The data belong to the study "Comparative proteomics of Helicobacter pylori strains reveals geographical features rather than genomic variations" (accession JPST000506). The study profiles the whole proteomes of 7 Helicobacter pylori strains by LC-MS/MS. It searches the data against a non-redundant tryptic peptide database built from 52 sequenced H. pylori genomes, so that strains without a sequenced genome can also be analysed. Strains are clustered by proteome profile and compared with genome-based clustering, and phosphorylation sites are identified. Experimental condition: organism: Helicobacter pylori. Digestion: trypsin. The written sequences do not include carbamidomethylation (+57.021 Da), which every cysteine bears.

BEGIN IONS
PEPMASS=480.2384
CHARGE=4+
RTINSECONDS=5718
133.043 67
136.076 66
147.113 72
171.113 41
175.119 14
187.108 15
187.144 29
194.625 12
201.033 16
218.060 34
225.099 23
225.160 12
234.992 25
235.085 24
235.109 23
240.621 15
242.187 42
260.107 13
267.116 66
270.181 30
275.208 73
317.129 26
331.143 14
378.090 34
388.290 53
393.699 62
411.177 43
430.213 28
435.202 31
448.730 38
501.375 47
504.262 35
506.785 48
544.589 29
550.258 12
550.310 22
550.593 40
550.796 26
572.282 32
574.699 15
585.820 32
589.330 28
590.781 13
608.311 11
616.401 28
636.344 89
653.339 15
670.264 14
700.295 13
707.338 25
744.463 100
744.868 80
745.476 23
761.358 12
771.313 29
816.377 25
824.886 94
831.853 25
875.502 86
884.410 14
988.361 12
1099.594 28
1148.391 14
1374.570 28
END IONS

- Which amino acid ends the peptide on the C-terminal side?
  Lysine [K].

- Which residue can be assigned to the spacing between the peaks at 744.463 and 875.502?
  A difference of 131.039 is observed; it matches methionine (M), residue mass 131.040.

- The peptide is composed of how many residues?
  Number of residues: 18.

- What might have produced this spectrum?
  IGVCGCTASHMGADILKK 0.99

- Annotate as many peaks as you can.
  744.463 (y7), 824.886 (y15²⁺), 636.344 (y12²⁺), 875.502 (y8), 744.868 (y14²⁺), 275.208 (y2), 147.113 (y1), 133.043 (imm(C(cam))), 388.290 (y3), 506.785 (y9²⁺), 501.375 (y4), 242.187 (a3), 171.113 (b2), 218.060 (int(CG)), 378.090 (int(CGC)), 585.820 (y11²⁺), 270.181 (b3), 1099.594 (y10), 430.213 (b4), 616.401 (y5), 317.129 (int(GVC)), 816.377 (y15-NH3²⁺), 225.099 (int(SH)), 260.107 (int(VC)), 550.258 (y15³⁺)